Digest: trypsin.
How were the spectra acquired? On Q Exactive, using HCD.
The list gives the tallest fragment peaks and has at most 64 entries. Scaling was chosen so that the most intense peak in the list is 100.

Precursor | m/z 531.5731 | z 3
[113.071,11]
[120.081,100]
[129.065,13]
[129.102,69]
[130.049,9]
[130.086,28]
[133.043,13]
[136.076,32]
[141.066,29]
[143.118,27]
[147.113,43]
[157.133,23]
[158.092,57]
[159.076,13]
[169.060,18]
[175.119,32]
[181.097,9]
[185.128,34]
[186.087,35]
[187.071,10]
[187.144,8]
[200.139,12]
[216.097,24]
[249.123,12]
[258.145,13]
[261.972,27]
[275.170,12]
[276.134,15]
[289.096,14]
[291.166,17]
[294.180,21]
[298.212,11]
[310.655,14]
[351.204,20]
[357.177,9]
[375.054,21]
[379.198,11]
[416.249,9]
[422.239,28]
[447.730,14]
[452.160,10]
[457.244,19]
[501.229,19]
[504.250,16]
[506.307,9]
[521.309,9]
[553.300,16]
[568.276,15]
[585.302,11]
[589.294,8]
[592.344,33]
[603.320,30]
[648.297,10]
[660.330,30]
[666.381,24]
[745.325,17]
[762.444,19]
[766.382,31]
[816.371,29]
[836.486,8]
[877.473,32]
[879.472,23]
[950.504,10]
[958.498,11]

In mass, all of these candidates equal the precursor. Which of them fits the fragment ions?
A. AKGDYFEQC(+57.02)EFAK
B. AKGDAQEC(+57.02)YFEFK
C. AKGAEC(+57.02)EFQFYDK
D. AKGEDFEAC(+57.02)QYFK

AKGEDFEAC(+57.02)QYFK, listed as D.

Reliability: 0.99
Matched peaks: 120.081 [b3-H2O++] | 129.102 [y1-H2O] | 130.086 [y1-NH3] | 133.043 [C(cam) immonium] | 136.076 [Y immonium] | 147.113 [y1] | 200.139 [b2] | 294.180 [y2] | 452.160 [int C(+57.02)QY] | 457.244 [y3] | 501.229 [b5] | 568.276 [y4-NH3] | 585.302 [y4] | 648.297 [b6] | 745.325 [y5] | 816.371 [y6]
Another precursor seems to contribute: NADGIAVFQK [z=2] - 186.087 [b2] | 275.170 [y2] | 422.239 [y3] | 521.309 [y4] | 592.344 [y5] | 762.444 [y7] | 877.473 [y8]